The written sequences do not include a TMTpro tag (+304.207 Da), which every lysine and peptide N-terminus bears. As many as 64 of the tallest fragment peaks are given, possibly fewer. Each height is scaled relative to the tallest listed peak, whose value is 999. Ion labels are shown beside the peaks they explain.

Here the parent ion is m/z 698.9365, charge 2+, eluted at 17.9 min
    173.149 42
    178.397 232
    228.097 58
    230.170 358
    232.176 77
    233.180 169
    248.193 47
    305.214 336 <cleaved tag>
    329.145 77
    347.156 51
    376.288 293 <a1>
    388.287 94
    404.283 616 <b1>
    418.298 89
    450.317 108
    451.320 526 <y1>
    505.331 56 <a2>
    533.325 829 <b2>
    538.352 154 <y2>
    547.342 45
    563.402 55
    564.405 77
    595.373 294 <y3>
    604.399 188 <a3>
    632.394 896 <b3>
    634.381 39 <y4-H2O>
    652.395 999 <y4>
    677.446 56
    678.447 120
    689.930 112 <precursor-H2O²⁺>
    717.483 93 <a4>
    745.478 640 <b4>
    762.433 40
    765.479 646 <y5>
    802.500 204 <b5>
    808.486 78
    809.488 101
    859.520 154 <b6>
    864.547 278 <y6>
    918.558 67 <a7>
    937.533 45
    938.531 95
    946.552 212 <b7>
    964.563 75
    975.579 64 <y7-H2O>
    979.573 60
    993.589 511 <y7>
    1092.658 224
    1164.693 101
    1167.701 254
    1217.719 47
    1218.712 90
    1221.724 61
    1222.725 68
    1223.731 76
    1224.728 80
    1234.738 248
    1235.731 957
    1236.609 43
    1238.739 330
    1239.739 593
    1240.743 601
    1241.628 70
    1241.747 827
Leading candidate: VEVIGGSK
Confidence: 99%
Mods: only the fixed ones; Formula: C50[13C]14H111N11[15N]4O18; Calculated mass: 1395.8583 Da; Bond coverage: 7 of 7; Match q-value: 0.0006; Neutral mass: 1395.858 Da; Order not fixed by the main ion series: none

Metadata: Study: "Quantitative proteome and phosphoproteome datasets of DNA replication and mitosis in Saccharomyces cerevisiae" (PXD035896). Source species: Saccharomyces cerevisiae. Sample details: strain: W303; material: cells; genotype: wild type; medium: YEPD (yeast extract, peptone, glucose); method: TMT isobaric labelling. Proteolysis was carried out with trypsin. MS/MS fragmentation: HCD.